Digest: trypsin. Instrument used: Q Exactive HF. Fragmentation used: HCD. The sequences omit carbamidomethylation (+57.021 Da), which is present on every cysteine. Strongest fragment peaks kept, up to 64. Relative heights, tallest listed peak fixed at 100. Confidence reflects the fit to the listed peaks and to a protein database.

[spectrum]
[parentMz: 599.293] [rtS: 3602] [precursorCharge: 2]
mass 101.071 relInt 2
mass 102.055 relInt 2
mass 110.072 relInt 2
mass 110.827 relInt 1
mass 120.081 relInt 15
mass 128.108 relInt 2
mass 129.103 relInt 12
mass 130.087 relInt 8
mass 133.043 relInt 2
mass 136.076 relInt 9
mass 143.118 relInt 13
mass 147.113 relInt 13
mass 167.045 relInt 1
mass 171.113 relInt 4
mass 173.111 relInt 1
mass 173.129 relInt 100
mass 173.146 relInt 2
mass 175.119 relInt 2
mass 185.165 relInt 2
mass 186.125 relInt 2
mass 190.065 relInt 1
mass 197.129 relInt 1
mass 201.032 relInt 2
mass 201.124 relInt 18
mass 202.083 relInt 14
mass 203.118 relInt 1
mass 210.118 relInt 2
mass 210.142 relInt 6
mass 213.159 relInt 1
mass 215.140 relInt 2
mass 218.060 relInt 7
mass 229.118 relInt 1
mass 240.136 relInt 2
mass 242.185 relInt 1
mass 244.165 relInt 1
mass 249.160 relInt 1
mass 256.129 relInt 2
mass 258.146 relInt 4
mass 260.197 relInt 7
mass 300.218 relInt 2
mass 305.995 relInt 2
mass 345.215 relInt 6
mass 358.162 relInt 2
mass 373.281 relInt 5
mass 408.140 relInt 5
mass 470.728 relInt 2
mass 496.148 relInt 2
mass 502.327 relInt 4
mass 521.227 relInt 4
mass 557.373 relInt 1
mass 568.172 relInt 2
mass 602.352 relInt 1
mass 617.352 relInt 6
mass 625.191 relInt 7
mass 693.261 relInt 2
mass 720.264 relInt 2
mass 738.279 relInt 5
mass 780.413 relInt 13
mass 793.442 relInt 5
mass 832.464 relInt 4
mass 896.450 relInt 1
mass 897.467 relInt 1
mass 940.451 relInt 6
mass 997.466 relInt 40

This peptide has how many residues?
It has 10 residues.

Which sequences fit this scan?
SLGCYDEILK
Estimated confidence: 0.99
Alternative assignments: n/a

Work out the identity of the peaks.
m/z 102.055: immonium E
m/z 129.103: y1-H2O
m/z 130.087: y1-NH3
m/z 133.043: immonium C(cam)
m/z 136.076: immonium Y
m/z 143.118: int LG-CO
m/z 147.113: y1
m/z 171.113: int LG
m/z 173.129: a2
m/z 190.065: int GC-CO
m/z 201.124: b2
m/z 218.060: int GC
m/z 240.136: b3-H2O
m/z 242.185: y2-H2O
m/z 258.146: b3
m/z 260.197: y2
m/z 358.162: int DEI
m/z 373.281: y3
m/z 408.140: int YDE
m/z 470.728: y7^2
m/z 496.148: int GCYD
m/z 502.327: y4
m/z 521.227: int YDEI
m/z 568.172: int CYDE
m/z 617.352: y5
m/z 780.413: y6
m/z 940.451: y7
m/z 997.466: y8

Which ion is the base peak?
m/z 173.129 = a2; the first 2 residues (SL), charge 1+, minus CO.

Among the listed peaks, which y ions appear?
y1, y2, y3, y4, y5, y6, y7 and y8.

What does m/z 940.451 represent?
The ion observed at m/z 940.451 is y7. It represents the last 7 residues (CYDEILK), charge 1+.